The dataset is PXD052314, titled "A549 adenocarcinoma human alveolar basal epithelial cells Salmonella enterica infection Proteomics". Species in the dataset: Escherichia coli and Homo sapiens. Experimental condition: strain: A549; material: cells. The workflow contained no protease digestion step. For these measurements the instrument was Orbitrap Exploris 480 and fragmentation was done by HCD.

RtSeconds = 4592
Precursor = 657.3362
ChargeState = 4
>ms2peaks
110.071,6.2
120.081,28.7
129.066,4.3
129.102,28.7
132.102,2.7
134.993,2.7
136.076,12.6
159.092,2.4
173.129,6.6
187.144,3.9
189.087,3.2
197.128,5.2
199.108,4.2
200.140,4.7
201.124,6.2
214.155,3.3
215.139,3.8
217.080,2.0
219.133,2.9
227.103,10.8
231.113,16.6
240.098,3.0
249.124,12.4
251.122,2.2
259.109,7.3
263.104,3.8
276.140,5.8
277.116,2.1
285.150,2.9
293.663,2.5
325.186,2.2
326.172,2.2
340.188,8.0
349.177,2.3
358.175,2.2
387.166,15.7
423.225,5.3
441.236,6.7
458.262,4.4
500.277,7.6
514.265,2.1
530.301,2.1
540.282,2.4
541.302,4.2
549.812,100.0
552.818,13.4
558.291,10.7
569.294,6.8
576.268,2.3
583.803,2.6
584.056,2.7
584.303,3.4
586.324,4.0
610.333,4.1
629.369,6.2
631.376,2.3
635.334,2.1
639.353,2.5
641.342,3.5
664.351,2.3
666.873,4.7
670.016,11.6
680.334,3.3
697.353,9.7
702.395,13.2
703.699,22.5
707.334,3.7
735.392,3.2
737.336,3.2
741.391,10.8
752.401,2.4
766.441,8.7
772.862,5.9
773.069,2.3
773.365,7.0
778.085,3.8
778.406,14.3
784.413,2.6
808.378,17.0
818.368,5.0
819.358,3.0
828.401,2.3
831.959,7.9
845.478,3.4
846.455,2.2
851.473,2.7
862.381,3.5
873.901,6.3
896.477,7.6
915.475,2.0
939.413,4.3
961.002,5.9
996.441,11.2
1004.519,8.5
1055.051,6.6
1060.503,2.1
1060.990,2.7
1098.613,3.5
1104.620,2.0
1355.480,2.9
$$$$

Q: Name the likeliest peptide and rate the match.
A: EFQLTSEEMKAIDGLNRNVRYL, firm, 99%

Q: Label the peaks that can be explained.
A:
m/z 120.08: imm F
m/z 703.70: y_18+++
m/z 387.17: b_3-H2O+
m/z 552.82: y_9++
m/z 702.40: y_12++
m/z 136.08: imm Y
m/z 249.12: a_2+
m/z 670.02: y_17+++
m/z 741.39: y_19+++
m/z 766.44: y_13++
m/z 1004.52: y_17++
m/z 831.96: y_14++
m/z 896.48: y_15++
m/z 259.11: b_2-H2O+
m/z 1055.05: y_18++
m/z 961.00: y_16++
m/z 818.37: b_7-NH3+
m/z 666.87: y_11++
m/z 610.33: y_10++
m/z 132.10: y_1+
m/z 277.12: b_2+
m/z 1104.62: y_9+

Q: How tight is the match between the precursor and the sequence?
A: m/z (calc) = 657.3378; error = -2.4 ppm.